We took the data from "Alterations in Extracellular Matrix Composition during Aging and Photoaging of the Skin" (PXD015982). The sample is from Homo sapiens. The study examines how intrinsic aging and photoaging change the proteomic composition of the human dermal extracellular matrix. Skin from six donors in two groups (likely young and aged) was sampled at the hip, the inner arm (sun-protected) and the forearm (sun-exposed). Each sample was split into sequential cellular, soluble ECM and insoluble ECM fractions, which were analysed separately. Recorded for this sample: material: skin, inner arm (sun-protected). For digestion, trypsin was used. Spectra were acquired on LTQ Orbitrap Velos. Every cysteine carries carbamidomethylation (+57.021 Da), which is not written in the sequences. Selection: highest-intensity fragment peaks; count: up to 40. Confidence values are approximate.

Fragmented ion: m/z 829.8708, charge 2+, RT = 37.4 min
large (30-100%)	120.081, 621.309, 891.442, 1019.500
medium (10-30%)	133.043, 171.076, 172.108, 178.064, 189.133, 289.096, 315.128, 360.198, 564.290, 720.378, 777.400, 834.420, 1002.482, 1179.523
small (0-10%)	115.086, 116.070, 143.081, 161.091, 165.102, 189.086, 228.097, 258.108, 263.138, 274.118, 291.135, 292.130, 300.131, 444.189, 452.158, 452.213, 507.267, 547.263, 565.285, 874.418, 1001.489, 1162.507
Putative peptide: STSGFCQGGGVGGFGGGR(+14.02) [probable, 90%]
Mods: methylation on R18
Calculated monoisotopic mass: 1657.7267 Da
Precursor error: +0.2 ppm
Intensity explained: 87%
Bond coverage: 12 of 17
From protein: Keratin, type II cytoskeletal 1b (KRT77, Q7Z794)
Residues: 78-95
Protein's organism: Homo sapiens
Residues whose order the peaks leave open: S1-T2, S3-F5
Peaks accounted for:
| m/z | ion |
|---|---|
| 120.081 | immonium F |
| 133.043 | immonium C(cam) |
| 161.091 | a2 |
| 171.076 | b2-H2O |
| 172.108 | y1-NH3 |
| 189.086 | b2 |
| 189.133 | y1 |
| 258.108 | b3-H2O |
| 274.118 | internal SGF-H2O |
| 289.096 | internal CQ |
| 292.130 | internal SGF |
| 300.131 | internal QGGG |
| 315.128 | b4-H2O |
| 360.198 | y4 |
| 452.158 | internal SGFC |
| 507.267 | y5 |
| 547.263 | y6-NH3 |
| 564.290 | y6 |
| 621.309 | y7 |
| 720.378 | y8 |
| 777.400 | y9 |
| 834.420 | y10 |
| 874.418 | y11-NH3 |
| 891.442 | y11 |
| 1002.482 | y12-NH3 |
| 1019.500 | y12 |
| 1162.507 | y13-NH3 |
| 1179.523 | y13 |